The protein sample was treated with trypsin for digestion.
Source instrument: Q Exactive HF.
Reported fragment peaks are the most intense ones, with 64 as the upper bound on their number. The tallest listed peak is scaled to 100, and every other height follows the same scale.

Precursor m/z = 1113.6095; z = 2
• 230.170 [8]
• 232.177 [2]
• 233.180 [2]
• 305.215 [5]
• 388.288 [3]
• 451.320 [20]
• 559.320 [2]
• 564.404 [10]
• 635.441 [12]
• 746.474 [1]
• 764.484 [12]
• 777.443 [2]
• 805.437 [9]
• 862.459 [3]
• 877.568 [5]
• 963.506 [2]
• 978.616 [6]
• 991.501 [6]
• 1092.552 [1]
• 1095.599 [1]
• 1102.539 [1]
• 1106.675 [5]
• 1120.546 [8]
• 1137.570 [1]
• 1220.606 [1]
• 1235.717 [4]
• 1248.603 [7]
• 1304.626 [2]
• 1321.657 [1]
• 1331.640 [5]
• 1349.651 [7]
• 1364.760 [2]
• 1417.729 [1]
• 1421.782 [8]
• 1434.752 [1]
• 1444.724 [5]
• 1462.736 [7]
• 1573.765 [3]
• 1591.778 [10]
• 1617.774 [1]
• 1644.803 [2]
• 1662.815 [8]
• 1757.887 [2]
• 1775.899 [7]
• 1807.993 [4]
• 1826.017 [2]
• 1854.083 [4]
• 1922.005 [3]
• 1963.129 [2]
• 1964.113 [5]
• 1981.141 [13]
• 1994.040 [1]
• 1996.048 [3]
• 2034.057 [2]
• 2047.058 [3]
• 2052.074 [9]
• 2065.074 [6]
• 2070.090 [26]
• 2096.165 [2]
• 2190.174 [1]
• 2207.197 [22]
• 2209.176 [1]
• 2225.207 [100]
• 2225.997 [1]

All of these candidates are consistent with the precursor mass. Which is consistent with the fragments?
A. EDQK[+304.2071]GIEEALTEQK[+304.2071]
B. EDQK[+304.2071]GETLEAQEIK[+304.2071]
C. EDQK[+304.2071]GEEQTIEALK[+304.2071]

Answer: C

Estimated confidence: very strong
Interpreted peaks: 451.320 y1, 635.441 y3, 764.484 y4, 1591.778 b11, 564.404 y2, 805.437 b4, 1662.815 b12, 1421.782 y10, 1120.546 b7, 1248.603 b8, 1462.736 b10, 1775.899 b13, 1349.651 b9, 978.616 y6, 991.501 b6, 877.568 y5, 1331.640 b9-H2O, 1444.724 b10-H2O, 1106.675 y7, 305.215 cleaved tag, 1235.717 y8, 1854.083 y11, 1573.765 b11-H2O, 862.459 b5, 777.443 a4, 1644.803 b12-H2O, 1757.887 b13-H2O, 1364.760 y9, 963.506 a6, 746.474 y4-H2O, 1092.552 a7, 1220.606 a8, 1321.657 a9, 1102.539 b7-H2O